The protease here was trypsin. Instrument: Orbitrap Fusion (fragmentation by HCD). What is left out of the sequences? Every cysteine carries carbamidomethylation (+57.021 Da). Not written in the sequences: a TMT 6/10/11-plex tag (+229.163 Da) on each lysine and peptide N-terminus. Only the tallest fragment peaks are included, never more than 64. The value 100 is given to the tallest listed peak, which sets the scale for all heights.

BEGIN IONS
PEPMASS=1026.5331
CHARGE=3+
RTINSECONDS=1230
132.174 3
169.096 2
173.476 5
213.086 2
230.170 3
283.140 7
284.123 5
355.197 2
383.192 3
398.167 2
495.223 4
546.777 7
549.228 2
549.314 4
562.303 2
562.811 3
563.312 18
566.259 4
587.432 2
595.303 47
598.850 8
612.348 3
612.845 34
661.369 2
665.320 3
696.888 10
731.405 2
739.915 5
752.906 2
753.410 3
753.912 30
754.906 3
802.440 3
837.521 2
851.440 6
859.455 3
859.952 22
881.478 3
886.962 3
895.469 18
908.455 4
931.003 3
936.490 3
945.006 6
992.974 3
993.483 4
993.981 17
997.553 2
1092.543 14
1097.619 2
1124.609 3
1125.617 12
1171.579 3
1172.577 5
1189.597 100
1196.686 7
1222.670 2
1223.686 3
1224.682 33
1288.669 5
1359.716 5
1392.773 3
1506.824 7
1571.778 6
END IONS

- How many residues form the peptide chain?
  25 residues in total.

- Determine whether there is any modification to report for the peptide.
  No modification to report.

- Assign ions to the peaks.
  1189.60	y(12)
595.30	y(12)++
612.85	b(6)++
1224.68	b(6)
753.91	b(9)++
859.95	b(11)++
895.47	b(12)++
563.31	b(5)++
1092.54	y(11)
1125.62	b(5)
696.89	b(8)++
283.14	internal PAN
546.78	y(11)++
1196.69	a(6)
1506.82	b(9)
945.01	b(13)++
1571.78	y(16)
851.44	y(8)
284.12	internal PDA
1172.58	y(12)-NH3
1359.72	y(14)
1288.67	y(13)
566.26	internal PANPDA
908.46	y(9)
495.22	internal PANPD
886.96	b(12)-NH3++
230.17	cleaved tag
1171.58	y(12)-H2O
1392.77	b(8)
383.19	internal PDAV
802.44	b(10)++
936.49	b(13)-NH3++
213.09	internal PD
587.43	b(1)
1097.62	a(5)
997.55	b(4)
398.17	internal ANPD
837.52	b(3)
661.37	b(7)++
169.10	internal PA

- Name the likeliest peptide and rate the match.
  KYSCQVPANPDAVPPSGGSTQVFGR (confident, 99%)

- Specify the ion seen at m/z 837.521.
  The ion b(3) gives the peak at m/z 837.521; it corresponds to the first 3 residues (KYS), charge 1+.

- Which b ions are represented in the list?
  b1, b3, b4, b5, b6, b7, b8, b9, b10, b11, b12 and b13.

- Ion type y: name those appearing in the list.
  y8, y9, y11, y12, y13, y14 and y16.